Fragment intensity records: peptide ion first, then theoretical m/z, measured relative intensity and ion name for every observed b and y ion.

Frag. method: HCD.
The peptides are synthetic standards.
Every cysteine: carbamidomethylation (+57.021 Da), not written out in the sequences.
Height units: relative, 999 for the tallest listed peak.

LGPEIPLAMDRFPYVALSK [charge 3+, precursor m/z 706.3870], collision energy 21
171.113 65 b2+
397.208 130 b4+
510.292 217 b5+
804.434 999 y14++
860.976 130 y15++
925.498 65 y16++
974.024 130 y17++
1002.535 152 y18++

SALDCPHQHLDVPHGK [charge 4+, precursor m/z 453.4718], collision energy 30
147.113 50 y1+
159.076 519 b2+
204.134 230 y2+
219.627 30 y4++
341.193 160 y3+
383.216 30 y7++
387.187 20 b4+
389.872 60 y10+++
422.223 100 y11+++
438.246 569 y4+
451.746 20 y8++
475.567 280 y12+++
513.909 250 y13+++
515.775 70 y9++
537.314 280 y5+
551.604 280 y14+++
575.283 70 y15+++
584.305 420 y10++
632.831 999 y11++
652.341 260 y6+
712.846 350 y12++
765.425 170 y7+
770.360 819 y13++
902.484 180 y8+
1030.543 80 y9+

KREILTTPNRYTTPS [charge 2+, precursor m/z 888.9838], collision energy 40
203.103 999 y2+
285.203 300 b2+
304.150 130 y3+
414.246 170 b3+
527.330 90 b4+
605.357 280 b10++
640.414 140 b5+
724.362 40 y6+
741.462 80 b6+
824.936 130 y14++
836.462 110 b14++
842.509 260 b7+
935.458 380 y8+
1036.506 150 y9+
1053.605 130 b9+
1137.553 230 y10+
1250.638 170 y11+
1363.722 80 y12+
1492.764 90 y13+

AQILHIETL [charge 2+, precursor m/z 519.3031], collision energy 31
132.102 360 y1+
200.103 999 b2+
233.150 539 y2+
313.187 160 b3+
403.232 50 b7++
426.271 20 b4+
453.756 20 b8++
475.276 110 y4+
563.330 190 b5+
612.335 240 y5+
676.414 190 b6+
725.419 220 y6+
805.457 340 b7+
838.503 420 y7+
906.504 160 b8+

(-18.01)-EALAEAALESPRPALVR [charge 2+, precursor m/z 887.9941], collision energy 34
175.119 999 y1+
183.076 30 b2+
274.187 80 y2+
296.160 569 b3+
367.198 699 b4+
387.271 40 y3+
448.277 989 y8++
496.240 629 b5+
512.799 80 y9++
555.361 470 y5+
567.277 699 b6+
569.341 100 y10++
604.859 150 y11++
638.314 430 b7+
640.378 839 y12++
704.899 70 y13++
740.418 90 y14++
751.398 120 b8+
796.960 50 y15++
808.515 100 y7+
895.547 110 y8+
1024.590 80 y9+
1137.674 50 y10+
1208.711 70 y11+
1220.627 180 b12+
1279.748 40 y12+
1408.791 30 y13+
1501.801 60 b15+
1600.869 280 b16+

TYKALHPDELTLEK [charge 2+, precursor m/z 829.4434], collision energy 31
147.113 158 y1+
265.118 79 b2+
276.155 158 y2+
389.239 131 y3+
393.213 79 b3+
464.250 342 b4+
490.287 105 y4+
528.261 53 b9++
541.280 53 y9++
577.334 263 b5+
584.803 53 b10++
603.371 53 y5+
633.340 79 y11++
635.327 79 b11++
691.869 26 b12++
697.388 368 y12++
714.393 683 b6+
732.414 105 y6+
756.391 105 b13++
778.920 26 y13++
847.441 79 y7+
926.473 105 b8+
944.494 999 y8+
1055.516 26 b9+
1081.552 526 y9+
1168.600 79 b10+
1194.636 184 y10+
1265.674 263 y11+
1269.647 79 b11+
1382.731 105 b12+
1393.769 53 y12+
1511.774 105 b13+

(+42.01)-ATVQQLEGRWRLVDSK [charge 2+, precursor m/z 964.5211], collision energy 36
147.113 40 y1+
215.103 310 b2+
234.145 150 y2+
314.171 260 b3+
349.172 60 y3+
448.240 30 y4+
558.817 120 y9++
561.324 30 y5+
570.288 60 b5+
679.881 10 y11++
683.372 40 b6+
684.363 140 b11++
717.425 20 y6+
740.905 40 b12++
743.910 20 y12++
790.439 60 b13++
807.939 10 y13++
847.952 999 b14++
857.473 60 y14++
891.468 70 b15++
903.505 50 y7+
1025.537 40 b9+
1116.627 20 y9+
1211.617 30 b10+

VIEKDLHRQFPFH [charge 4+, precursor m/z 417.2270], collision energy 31
156.077 999 y1+
213.160 70 b2+
303.145 70 y2+
323.500 50 y7+++
342.202 20 b3+
361.195 120 y8+++
400.198 170 y3+
416.217 80 y6++
418.237 10 b7++
442.235 90 y10+++
484.746 180 y7++
485.249 200 y11+++
522.944 210 y12+++
541.288 170 y8++
547.266 30 y4+
585.324 80 b5+
598.802 270 y9++
633.851 20 b10++
662.849 280 y10++
675.325 20 y5+
682.378 20 b11++
727.370 230 y11++
831.426 30 y6+
968.485 20 y7+

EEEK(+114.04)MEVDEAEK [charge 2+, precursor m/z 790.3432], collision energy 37
147.113 749 y1+
259.092 270 b2+
276.155 430 y2+
347.193 639 y3+
476.235 440 y4+
591.262 619 y5+
690.330 579 y6+
819.373 729 y7+
950.414 999 y8+
1192.551 170 y9+

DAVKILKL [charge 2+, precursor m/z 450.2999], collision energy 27
132.102 440 y1+
187.071 709 b2+
260.197 490 y2+
286.140 290 b3+
307.734 70 y5++
357.268 420 y6++
373.281 180 y3+
384.753 160 b7++
392.786 440 y7++
414.235 150 b4+
486.365 250 y4+
527.319 609 b5+
614.460 809 y5+
640.403 999 b6+
713.528 500 y6+
768.498 250 b7+